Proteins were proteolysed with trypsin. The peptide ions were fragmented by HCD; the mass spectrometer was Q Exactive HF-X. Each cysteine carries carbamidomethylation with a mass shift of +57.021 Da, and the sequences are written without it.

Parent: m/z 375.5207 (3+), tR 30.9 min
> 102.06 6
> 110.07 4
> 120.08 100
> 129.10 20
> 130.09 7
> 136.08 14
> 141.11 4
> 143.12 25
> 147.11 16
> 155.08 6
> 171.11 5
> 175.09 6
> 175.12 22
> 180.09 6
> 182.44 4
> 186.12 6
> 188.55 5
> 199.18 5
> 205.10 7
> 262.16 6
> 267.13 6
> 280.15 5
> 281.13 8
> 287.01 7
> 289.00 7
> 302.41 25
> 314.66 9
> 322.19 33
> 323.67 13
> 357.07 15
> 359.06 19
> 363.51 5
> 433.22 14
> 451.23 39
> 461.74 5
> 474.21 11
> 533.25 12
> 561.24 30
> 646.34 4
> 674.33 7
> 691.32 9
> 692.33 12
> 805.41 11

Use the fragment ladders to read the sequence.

In neutral form, the 3+ precursor at m/z 375.5207 has a mass of 1123.540 Da.

y ions, from the C-terminus, starting at water plus a proton (19.018):
y1 175.12: +156.10 = R
y2 322.19: +147.07 = F
y3 451.23: +129.04 = E
Beyond the last y ion, up to the whole peptide (MH+): 673.32 = an unassigned stretch

b fragments, read from the N-terminus, starting with one proton (1.007):
b? 474.21: +473.20 = an unassigned stretch
b? 561.24: +87.03 = S
b? 674.33: +113.09 = L/I
The whole peptide (MH+ - H2O) lies 432.21 above the last b ion, matching an unassigned stretch

Reading, N- to C-terminus: [473.20]SLEFR (unresolved stretches are given as masses). L is written for L/I.

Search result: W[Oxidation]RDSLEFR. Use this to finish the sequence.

473.20: W[Oxidation]RD, 473.202 by calculation
Total: 1123.541 Da calculated, 1123.540 Da from the precursor.

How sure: strong
Explained peaks: [(102.06, "immonium E"), (120.08, "immonium F"), (175.09, "a1"), (175.12, "y1"), (180.09, "b2^2+"), (281.13, "b4^2+"), (322.19, "y2"), (433.22, "y3-H2O"), (451.23, "y3"), (461.74, "y7^2+"), (474.21, "b3"), (533.25, "a4"), (561.24, "b4"), (674.33, "b5")]